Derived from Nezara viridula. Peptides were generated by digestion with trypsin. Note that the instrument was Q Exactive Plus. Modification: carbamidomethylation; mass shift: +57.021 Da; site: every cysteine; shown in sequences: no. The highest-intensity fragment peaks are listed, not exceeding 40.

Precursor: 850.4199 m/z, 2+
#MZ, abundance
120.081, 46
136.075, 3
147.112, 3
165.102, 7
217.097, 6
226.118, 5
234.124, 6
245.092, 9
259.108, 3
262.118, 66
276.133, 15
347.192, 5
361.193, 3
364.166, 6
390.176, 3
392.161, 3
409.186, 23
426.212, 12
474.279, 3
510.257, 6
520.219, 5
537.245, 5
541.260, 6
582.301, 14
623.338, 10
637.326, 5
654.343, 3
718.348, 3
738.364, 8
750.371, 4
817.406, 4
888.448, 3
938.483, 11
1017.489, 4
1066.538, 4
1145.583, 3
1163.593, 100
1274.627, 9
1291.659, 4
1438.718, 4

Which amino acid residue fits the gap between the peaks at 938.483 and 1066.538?
The residue mass of glutamine (Q) is 128.059, which matches the gap of 128.055.

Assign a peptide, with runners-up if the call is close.
1) FNFQPQSLDLYAEK: 0.99

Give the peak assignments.
- 120.081: Imm-F
- 136.075: Imm-Y
- 147.112: y1
- 226.118: int(QP)
- 234.124: a2
- 245.092: b2-NH3
- 262.118: b2
- 276.133: int(FQ)
- 347.192: y3
- 390.176: int(NFQ)
- 392.161: b3-NH3
- 409.186: b3
- 510.257: y4
- 520.219: b4-NH3
- 537.245: b4
- 541.260: int(PQSLD)
- 582.301: y10 2+
- 623.338: y5
- 637.326: y11-H2O 2+
- 654.343: int(PQSLDL)
- 738.364: y6
- 938.483: y8
- 1066.538: y9
- 1145.583: y10-H2O
- 1163.593: y10
- 1274.627: y11-NH3
- 1291.659: y11
- 1438.718: y12

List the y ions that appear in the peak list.
y1, y3, y4, y5, y6, y8, y9, y10, y11 and y12.

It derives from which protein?
40S ribosomal protein S3 (NEZAVI_LOCUS4029, A0A9P0GZE3), residues 79 to 92.

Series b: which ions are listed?
b2, b3 and b4.